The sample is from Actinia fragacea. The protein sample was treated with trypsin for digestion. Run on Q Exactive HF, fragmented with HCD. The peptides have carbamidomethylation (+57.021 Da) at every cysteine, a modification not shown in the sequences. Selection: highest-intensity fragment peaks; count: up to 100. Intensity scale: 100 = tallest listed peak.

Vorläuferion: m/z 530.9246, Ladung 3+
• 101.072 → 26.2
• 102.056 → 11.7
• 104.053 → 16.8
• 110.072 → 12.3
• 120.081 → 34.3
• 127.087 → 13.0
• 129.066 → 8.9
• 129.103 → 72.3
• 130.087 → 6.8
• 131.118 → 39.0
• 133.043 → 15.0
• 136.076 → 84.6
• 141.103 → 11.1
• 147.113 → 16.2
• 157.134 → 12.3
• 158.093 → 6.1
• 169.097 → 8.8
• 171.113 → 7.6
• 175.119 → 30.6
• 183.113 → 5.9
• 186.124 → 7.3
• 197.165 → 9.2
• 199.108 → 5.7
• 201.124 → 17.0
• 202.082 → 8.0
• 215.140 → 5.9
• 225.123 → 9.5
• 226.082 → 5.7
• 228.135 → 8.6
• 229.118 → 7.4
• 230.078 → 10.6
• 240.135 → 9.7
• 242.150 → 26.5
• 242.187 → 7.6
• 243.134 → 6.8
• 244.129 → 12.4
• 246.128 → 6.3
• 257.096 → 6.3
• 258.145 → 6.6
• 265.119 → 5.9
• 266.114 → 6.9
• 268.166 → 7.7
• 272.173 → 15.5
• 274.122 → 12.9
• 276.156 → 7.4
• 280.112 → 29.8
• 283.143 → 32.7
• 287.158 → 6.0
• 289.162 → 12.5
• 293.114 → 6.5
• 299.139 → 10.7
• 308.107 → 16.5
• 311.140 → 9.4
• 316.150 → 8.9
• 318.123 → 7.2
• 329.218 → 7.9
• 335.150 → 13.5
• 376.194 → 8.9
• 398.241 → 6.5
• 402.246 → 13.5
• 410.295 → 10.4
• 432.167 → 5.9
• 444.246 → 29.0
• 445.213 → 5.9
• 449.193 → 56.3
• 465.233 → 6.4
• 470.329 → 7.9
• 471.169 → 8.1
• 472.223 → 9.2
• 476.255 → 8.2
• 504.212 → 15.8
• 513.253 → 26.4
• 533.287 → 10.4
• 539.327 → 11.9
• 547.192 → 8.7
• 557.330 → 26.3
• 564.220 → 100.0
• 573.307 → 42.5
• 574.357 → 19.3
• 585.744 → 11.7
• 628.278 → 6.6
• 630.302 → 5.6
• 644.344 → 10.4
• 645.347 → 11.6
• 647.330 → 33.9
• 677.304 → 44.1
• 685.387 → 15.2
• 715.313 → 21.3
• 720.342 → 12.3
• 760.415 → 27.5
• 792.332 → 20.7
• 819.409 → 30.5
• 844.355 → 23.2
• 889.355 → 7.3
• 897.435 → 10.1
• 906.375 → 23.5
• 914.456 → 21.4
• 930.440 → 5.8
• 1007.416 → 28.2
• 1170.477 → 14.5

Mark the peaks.
564.220 → y4
449.193 → y3
677.304 → y5
175.119 → y1
444.246 → b4
557.330 → b5
101.072 → imm Q
906.375 → y7
914.456 → b8
792.332 → y6
685.387 → b6
133.043 → imm C(cam)
335.150 → y2
897.435 → b8-NH3
316.150 → int(ISD)
547.192 → y4-NH3
329.218 → b3
242.187 → b2
889.355 → y7-NH3
318.123 → y2-NH3
158.093 → y1-NH3
432.167 → y3-NH3

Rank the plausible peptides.
KISDLQNDLDNCR (confidence 99%)